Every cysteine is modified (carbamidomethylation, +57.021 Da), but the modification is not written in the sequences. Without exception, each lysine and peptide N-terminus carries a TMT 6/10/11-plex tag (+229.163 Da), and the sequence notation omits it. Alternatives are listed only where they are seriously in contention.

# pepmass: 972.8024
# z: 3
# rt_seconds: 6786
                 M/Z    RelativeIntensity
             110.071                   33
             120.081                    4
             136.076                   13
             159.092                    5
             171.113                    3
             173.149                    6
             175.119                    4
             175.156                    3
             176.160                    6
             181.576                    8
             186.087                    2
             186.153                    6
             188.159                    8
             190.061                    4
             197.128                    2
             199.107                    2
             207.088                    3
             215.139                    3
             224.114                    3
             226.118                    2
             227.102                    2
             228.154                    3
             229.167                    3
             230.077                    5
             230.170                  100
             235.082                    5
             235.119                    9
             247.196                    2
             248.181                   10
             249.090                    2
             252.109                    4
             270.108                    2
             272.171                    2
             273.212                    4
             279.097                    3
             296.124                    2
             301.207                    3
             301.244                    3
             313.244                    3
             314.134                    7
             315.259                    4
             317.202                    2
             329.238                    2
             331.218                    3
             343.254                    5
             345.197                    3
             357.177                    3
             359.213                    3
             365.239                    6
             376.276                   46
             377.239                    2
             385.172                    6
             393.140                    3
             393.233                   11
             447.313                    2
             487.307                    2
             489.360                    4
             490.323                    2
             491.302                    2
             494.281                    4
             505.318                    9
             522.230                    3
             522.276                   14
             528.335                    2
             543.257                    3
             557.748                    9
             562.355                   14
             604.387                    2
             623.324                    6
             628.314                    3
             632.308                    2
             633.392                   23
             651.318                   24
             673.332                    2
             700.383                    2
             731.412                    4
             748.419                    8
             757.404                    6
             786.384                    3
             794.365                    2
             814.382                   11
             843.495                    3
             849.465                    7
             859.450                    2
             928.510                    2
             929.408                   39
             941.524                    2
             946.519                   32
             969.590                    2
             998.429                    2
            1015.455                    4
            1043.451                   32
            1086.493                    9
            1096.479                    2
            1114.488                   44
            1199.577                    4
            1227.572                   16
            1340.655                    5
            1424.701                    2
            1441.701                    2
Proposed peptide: YEEYDNAIITMM(+15.99)NHPTDAWK
How sure: possible
Lower-ranked matches: YEEYDNAIITM(+15.99)MNHPTDAWK - possible
Measured neutral mass: 2915.385 Da
Matched peaks for the first candidate: [(110.071, "H immonium"), (136.076, "Y immonium"), (159.092, "W immonium"), (171.113, "internal PT-CO"), (186.087, "internal NA"), (197.128, "internal IT-H2O"), (199.107, "internal PT"), (215.139, "internal IT"), (224.114, "internal NH-CO"), (230.077, "internal DN"), (230.170, "cleaved tag"), (235.119, "internal HP"), (252.109, "internal NH"), (279.097, "internal YD"), (296.124, "internal PTD-H2O"), (314.134, "internal PTD"), (317.202, "y3^2+"), (365.239, "a1"), (376.276, "y1"), (385.172, "internal PTDA"), (393.140, "internal YDN"), (393.233, "b1"), (494.281, "a2"), (522.276, "b2"), (562.355, "y2"), (623.324, "a3"), (633.392, "y3"), (651.318, "b3"), (748.419, "y4"), (786.384, "a4"), (814.382, "b4"), (849.465, "y5"), (928.510, "y6-H2O"), (929.408, "b5"), (946.519, "y6"), (1015.455, "a6"), (1043.451, "b6"), (1086.493, "a7"), (1096.479, "b7-H2O"), (1114.488, "b7"), (1199.577, "a8"), (1227.572, "b8"), (1340.655, "b9"), (1441.701, "b10")]

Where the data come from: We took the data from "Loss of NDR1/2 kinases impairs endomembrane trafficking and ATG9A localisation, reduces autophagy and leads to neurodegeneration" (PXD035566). Biological source: Mus musculus. Sample conditions: strain: C57BL/6J background; material: hippocampus; time: postnatal day 20; extract: total proteome (phospho-enrichment flow-through), high-pH reversed-phase fraction; tmt mix: 5 control and 5 Ndr1/2 double knockout hippocampi; fraction: high-pH fraction 4. The digestion used trypsin. Instrument: Orbitrap Eclipse, HCD.